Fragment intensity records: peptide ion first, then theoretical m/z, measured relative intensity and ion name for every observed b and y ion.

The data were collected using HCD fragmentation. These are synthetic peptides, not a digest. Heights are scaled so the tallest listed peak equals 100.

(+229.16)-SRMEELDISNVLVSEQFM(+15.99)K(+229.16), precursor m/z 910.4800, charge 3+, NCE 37
367.197,2% b4(2+);
376.276,30% y1;
431.718,3% b5(2+);
488.260,3% b6(2+);
523.311,10% y2;
545.774,63% b7(2+);
602.316,11% b8(2+);
645.832,25% b9(2+);
670.380,11% y3;
702.853,100% b10(2+);
752.387,48% b11(2+);
798.438,3% y4;
808.929,17% b12(2+);
858.464,4% b13(2+);
862.429,4% b5;
901.980,5% b14(2+);
1014.513,10% y6;
1090.540,12% b7;
1113.581,4% y7;
1226.665,3% y8;
1404.699,7% b10;
1503.767,2% b11

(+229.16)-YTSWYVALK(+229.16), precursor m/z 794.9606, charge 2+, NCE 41
376.276,100% y1;
393.234,90% b1;
489.360,59% y2;
494.281,62% b2;
560.397,77% y3;
581.313,97% b3;
659.465,39% y4;
767.393,82% b4;
822.529,26% y5;
930.456,83% b5;
1008.608,8% y6;
1029.524,35% b6;
1095.640,7% y7;
1100.561,21% b7;
1196.688,6% y8;
1213.646,4% b8

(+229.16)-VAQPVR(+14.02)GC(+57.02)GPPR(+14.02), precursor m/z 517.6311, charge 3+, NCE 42
189.135,59% y1;
329.239,23% b1;
383.240,15% y3;
400.276,44% b2;
440.262,19% y4;
447.790,9% b6(2+);
512.279,23% y9(2+);
528.334,100% b3;
556.316,13% b8(2+);
584.827,96% b9(2+);
600.292,13% y5;
611.827,20% y11(2+);
633.353,11% b10(2+);
657.314,53% y6;
724.456,14% b5

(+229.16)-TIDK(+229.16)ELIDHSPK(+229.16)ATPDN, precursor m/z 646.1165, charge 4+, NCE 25
345.140,50% y3;
508.633,25% b9(3+);
537.643,50% b10(3+);
693.916,50% b8(2+);
746.442,100% b14(3+)

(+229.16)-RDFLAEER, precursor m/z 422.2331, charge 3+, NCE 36
175.119,88% y1;
193.639,20% b1(2+);
251.153,84% b2(2+);
304.162,47% y2;
324.687,17% b3(2+);
381.229,22% b4(2+);
386.271,3% b1;
416.748,34% b5(2+);
433.204,33% y3;
481.269,40% b6(2+);
501.298,4% b2;
504.241,100% y4;
545.790,17% b7(2+);
617.325,24% y5;
648.367,5% b3;
761.451,7% b4;
764.394,25% y6;
832.488,6% b5;
879.421,8% y7;
961.530,4% b6

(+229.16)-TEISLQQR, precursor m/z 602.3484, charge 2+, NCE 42
175.119,72% y1;
303.178,14% y2;
331.218,25% b1;
431.236,9% y3;
460.260,73% b2;
544.320,13% y4;
573.345,47% b3;
631.352,21% y5;
660.377,100% b4;
744.436,34% y6;
773.461,35% b5;
873.479,22% y7;
901.519,23% b6

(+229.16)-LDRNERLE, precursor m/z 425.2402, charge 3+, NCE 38
148.060,46% y1;
261.145,17% y2;
307.695,40% b3(2+);
343.254,46% b1;
364.716,20% b4(2+);
408.720,88% y6(2+);
417.246,43% y3;
429.238,67% b5(2+);
458.281,100% b2;
466.233,19% y7(2+);
507.288,9% b6(2+);
546.288,39% y4;
660.331,43% y5

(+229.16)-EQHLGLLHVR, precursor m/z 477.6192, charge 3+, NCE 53
175.119,29% y1;
206.127,4% y3(2+);
274.187,10% y2;
312.669,6% b3(2+);
359.213,100% b1;
397.722,1% b5(2+);
411.246,6% y3;
487.271,60% b2;
524.330,4% y4;
624.330,7% b3;
694.436,4% y6

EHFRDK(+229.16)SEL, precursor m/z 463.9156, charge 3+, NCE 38
132.102,12% y1;
261.145,1% y2;
267.109,20% b2;
488.785,22% y6(2+);
521.785,2% b6(2+);
562.319,100% y7(2+);
565.301,6% b7(2+);
570.278,2% b4;
629.823,3% b8(2+);
630.849,10% y8(2+);
685.305,2% b5;
705.434,3% y4;
820.461,7% y5